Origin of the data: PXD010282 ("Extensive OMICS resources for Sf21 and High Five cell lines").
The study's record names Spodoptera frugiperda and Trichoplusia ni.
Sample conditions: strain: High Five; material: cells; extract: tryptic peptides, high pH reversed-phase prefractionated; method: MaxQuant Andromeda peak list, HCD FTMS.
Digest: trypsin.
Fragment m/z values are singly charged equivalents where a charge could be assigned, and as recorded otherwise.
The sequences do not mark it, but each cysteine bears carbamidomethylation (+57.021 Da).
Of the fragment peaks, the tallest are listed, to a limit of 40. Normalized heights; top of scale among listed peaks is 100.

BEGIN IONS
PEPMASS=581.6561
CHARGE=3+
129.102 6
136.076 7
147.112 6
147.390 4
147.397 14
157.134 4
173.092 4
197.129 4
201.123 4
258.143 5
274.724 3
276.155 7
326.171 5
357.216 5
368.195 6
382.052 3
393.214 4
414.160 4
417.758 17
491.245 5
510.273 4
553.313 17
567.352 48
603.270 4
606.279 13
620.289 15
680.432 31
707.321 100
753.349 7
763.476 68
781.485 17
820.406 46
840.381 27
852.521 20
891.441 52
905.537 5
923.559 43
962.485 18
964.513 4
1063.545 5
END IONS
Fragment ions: y1 = 147.112; y2 = 276.155; y5 = 620.289; y6 = 707.321; y7 = 820.406; y8 = 891.441; y9 = 962.485; y10 = 1063.545; b3 = 357.216; b5 = 567.352; b6 = 680.432; b7 = 781.485; b8 = 852.521; b9 = 923.559; y1-H2O = 129.102; y2-H2O = 258.143; y5-NH3 = 603.270; b7-H2O = 763.476; b8-H2O 2+ = 417.758; b9-H2O = 905.537; internal TA = 173.092; internal IS = 201.123; internal IDP = 326.171
Possible identities: {"KIDPILTAAISNTEEK": "99%"}
Mods: none
Elemental formula: C76H131N19O27
Calculated monoisotopic mass: 1741.9462 Da
Precursor error: +0.2 ppm
Share of listed intensity explained: 80%
Bonds covered: 10 of 15
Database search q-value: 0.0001
Protein: RNA polymerase II subunit B1 CTD phosphatase RPAP2 homolog (LOC113494622, A0A7E5VKQ3)
Order taken from the database: K1-D3, P4-I5, N12-E14